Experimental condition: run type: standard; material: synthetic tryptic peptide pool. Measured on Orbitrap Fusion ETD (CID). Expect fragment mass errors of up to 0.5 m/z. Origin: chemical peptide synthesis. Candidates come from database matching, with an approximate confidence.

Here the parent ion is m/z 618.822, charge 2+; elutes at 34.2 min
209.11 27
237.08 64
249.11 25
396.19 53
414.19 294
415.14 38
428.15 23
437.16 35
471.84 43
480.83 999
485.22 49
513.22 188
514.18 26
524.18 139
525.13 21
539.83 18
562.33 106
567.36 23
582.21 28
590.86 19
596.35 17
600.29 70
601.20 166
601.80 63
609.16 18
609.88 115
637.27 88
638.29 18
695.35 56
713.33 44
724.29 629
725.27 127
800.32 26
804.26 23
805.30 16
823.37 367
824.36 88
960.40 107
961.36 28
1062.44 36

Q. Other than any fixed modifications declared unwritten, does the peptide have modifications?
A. Nope.

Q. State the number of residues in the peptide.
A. Length: 10 residues.

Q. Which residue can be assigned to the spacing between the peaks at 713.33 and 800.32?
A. They sit 86.99 apart, and that matches serine (S) (residue mass 87.03).

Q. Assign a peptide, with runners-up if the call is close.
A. LYHVSISFDR - confident, 99%

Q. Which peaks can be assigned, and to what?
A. a2 = 249.11; b3-18 = 396.19; b3 = 414.19; b3 iso1 = 415.14; y3 = 437.16; y8(2+) = 480.83; a4 = 485.22; b4 = 513.22; b4 iso1 = 514.18; y4 = 524.18; y4 iso1 = 525.13; y9(2+) = 562.33; b5-18 = 582.21; b5 = 600.29; precursor-18(2+) = 609.88; y5 = 637.27; y5 iso1 = 638.29; b6-18 = 695.35; b6 = 713.33; y6 = 724.29; y6 iso1 = 725.27; b7 = 800.32; y7 = 823.37; y7 iso1 = 824.36; y8 = 960.40; y8 iso1 = 961.36; b9 = 1062.44

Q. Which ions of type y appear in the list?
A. y3, y4, y5, y6, y7, y8 and y9.